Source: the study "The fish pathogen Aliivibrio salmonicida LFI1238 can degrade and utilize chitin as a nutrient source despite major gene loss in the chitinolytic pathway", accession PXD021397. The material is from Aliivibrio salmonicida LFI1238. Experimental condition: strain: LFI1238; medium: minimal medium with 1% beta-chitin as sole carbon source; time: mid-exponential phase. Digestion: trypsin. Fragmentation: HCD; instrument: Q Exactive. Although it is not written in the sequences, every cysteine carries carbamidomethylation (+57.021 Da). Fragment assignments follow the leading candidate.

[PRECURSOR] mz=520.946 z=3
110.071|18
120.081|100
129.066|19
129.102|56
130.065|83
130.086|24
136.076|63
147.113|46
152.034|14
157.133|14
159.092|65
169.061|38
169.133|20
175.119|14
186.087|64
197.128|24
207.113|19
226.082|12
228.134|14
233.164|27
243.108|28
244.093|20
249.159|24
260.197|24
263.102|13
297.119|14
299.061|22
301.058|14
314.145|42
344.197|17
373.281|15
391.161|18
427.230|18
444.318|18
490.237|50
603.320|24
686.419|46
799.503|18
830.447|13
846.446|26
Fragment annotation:
147.11: y1
260.20: y2
373.28: y3
444.32: y4
686.42: y6
799.50: y7
186.09: b2
129.10: y1-18
130.09: y1-17
169.06: b2-17
314.15: internal NQA
391.16: internal QFD
427.23: internal LNQA
120.08: imm(F)
159.09: imm(W)
Call: GQFDQWLNQALLK 99%
Modified residues: none
Molecular formula: C72H109N19O20
Theoretical neutral mass: 1559.8096 Da
Backbone bonds with an ion: 7 of 12
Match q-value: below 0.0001
Taxon: Aliivibrio salmonicida
Residues the ladder does not order: G1-Q2, F3-W6, N8-Q9